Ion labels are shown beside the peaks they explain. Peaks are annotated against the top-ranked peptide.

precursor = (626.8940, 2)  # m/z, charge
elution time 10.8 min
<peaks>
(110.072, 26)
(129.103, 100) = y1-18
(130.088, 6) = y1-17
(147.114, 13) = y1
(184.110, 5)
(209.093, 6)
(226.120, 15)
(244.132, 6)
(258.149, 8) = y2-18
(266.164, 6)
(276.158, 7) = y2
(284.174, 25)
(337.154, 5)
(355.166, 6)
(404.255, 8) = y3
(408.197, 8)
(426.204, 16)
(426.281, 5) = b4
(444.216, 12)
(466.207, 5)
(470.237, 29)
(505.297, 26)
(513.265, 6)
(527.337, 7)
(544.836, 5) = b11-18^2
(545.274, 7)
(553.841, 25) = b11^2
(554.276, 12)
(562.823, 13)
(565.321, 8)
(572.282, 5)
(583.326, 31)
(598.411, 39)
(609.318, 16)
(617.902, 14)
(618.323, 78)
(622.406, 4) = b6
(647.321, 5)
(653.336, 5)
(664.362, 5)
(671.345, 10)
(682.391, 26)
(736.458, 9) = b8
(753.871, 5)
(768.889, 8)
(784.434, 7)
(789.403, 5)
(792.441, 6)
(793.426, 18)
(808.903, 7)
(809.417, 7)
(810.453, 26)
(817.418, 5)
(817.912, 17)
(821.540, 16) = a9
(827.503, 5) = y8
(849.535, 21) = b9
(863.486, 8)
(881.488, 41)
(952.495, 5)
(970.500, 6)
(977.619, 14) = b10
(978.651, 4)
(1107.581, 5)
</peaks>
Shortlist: {"GRVLPVGGIKEK": "highly likely"}
Modifications: none
Formula: C56H101N17O15
Monoisotopic mass: 1251.7663 Da
Precursor mass error: +5.7 ppm
Intensity explained: 27%
Bond coverage: 6 of 11
Observed mass: 1251.773 Da

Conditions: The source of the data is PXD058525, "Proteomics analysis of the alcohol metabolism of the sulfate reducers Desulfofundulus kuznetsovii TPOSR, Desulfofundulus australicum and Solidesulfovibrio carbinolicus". Proteins were digested with trypsin. Acquisition: HCD on Orbitrap Exploris 480.